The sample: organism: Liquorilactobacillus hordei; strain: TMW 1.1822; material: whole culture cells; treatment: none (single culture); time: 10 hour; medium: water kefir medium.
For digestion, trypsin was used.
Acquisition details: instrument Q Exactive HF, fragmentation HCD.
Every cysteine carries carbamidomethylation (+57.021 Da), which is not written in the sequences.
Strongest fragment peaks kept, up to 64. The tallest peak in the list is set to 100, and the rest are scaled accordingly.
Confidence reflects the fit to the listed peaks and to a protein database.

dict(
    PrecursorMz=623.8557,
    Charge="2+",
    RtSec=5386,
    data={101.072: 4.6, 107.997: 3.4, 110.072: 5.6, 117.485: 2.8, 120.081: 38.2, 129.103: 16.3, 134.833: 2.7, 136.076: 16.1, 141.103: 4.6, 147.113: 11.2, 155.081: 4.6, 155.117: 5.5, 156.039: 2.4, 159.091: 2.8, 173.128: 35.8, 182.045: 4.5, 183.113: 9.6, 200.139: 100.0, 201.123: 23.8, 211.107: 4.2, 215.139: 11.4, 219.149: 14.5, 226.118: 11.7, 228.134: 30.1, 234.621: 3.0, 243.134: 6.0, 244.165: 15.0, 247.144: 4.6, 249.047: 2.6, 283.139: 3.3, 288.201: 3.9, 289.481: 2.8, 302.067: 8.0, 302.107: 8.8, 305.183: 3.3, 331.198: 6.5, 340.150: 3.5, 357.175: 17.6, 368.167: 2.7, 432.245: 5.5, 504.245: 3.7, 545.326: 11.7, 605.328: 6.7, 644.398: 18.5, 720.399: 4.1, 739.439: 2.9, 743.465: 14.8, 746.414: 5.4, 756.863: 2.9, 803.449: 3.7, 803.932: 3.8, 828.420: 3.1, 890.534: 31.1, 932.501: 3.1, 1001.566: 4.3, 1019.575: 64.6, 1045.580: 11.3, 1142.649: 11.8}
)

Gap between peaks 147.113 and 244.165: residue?
Peak-to-peak difference 97.052; matches proline (P), residue mass 97.053.

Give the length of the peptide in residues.
Residue count: 11.

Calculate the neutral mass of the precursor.
Evaluating 2 × (m/z − 1.00728) gives 1245.697 Da.

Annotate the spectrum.
147.113 y1 +K; 244.165 y2 +P; 331.198 y3 +S; 432.245 y4 +T; 545.326 y5 +L; 644.398 y6 +V; 743.465 y7 +V; 890.534 y8 +F; 1019.575 y9 +E; 228.134 b2 +NI; 357.175 b3 +E; 504.245 b4 +F; 129.103 y1-H2O; 1001.566 y9-H2O; 211.107 b2-NH3; 340.150 b3-NH3; 200.139 a2; 215.139 int(LT); 219.149 int(FV-CO); 243.134 int(IE); 247.144 int(FV); 120.081 immonium F

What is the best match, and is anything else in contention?
NIEFVVLTSPK, 99%